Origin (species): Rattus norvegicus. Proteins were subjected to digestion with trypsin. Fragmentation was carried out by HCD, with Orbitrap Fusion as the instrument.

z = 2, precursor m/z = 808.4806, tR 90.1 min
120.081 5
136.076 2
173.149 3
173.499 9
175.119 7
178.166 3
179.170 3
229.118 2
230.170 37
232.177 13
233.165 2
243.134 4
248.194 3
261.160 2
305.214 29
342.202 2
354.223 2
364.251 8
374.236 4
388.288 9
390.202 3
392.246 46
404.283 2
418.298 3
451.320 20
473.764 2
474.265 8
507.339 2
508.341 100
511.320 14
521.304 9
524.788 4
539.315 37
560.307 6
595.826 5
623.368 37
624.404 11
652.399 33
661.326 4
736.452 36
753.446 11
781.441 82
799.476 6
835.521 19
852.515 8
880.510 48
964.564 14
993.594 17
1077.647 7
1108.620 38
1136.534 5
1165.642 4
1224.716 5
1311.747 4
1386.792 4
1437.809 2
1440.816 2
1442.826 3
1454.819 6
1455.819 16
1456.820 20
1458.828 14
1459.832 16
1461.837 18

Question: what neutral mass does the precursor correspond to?
Neutral mass = 2 × (m/z − 1.00728) = 1614.947 Da.

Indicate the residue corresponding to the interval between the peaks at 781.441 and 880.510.
It works out to 99.069, which fits valine (V) (residue mass 99.068).

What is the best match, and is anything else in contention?
(tmtpro)-SFLEVLDGK(tmtpro) - near certain, 99%

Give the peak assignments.
451.320 y1, 508.341 y2, 623.368 y3, 736.452 y4, 835.521 y5, 964.564 y6, 1077.647 y7, 1224.716 y8, 392.246 b1, 539.315 b2, 652.399 b3, 781.441 b4, 880.510 b5, 993.594 b6, 1108.620 b7, 1165.642 b8, 521.304 b2-H2O, 364.251 a1, 511.320 a2, 624.404 a3, 753.446 a4, 852.515 a5, 799.476 parent-H2O 2+, 229.118 EV internal, 233.165 FL-CO internal, 243.134 LE internal, 261.160 FL internal, 342.202 LEV internal, 390.202 FLE internal, 120.081 imm. F, 305.214 cleaved tag

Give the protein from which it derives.
Homer protein homolog 2 (Homer2, O88801), residues 328 to 336.

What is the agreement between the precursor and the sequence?
The error is -0.7 ppm relative to the theoretical m/z of 808.4812.

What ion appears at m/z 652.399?
Peak m/z 652.399 -> b3: the first 3 residues (SFL), charge 1+.